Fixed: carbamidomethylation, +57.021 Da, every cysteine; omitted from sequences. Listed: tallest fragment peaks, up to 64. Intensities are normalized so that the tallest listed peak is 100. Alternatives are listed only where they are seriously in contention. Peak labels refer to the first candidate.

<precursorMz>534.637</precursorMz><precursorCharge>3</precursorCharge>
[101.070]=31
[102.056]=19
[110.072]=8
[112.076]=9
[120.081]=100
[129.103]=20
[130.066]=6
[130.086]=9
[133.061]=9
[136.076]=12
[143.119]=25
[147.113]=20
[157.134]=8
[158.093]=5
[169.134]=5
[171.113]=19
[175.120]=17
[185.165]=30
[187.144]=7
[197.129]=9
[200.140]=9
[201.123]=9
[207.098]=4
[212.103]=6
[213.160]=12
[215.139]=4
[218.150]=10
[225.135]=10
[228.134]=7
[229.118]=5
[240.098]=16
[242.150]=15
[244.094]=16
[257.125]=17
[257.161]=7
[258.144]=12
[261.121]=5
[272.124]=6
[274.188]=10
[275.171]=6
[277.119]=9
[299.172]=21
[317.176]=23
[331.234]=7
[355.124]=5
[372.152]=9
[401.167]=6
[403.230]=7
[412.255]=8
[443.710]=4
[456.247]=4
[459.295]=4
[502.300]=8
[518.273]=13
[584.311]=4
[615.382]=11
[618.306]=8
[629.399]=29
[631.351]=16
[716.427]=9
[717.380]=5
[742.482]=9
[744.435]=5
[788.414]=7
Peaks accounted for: 147.113 y1 +K; 218.150 y2 +A; 331.234 y3 +I; 459.295 y4 +Q; 629.399 y6 +GL; 742.482 y7 +I; 213.160 b2 +VI; 456.247 b4 +DQ; 584.311 b5 +Q; 129.103 y1-H2O; 130.086 y1-NH3; 200.140 y2-H2O; 201.123 y2-NH3; 185.165 a2; 299.172 int. GLQ; 372.152 int. DQQ; 412.255 int. IGLQ; 101.070 Q immonium; 102.056 E immonium; 120.081 F immonium
Peptide call: VIDQQFEIGLQIAK
Confidence: secure
Elemental formula: C73H120N18O22
Calculated mass: 1600.8825 Da
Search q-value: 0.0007
Stretches of unproven order: V1-I2, D3-Q4, F6-E7, G9-L10

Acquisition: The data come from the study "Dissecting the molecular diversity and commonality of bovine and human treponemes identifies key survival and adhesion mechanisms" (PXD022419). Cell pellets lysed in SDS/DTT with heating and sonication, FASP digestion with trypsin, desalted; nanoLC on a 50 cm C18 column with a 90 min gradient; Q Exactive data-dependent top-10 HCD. The sample: material: cell pellet. The protease here was trypsin. For these measurements the instrument was Q Exactive.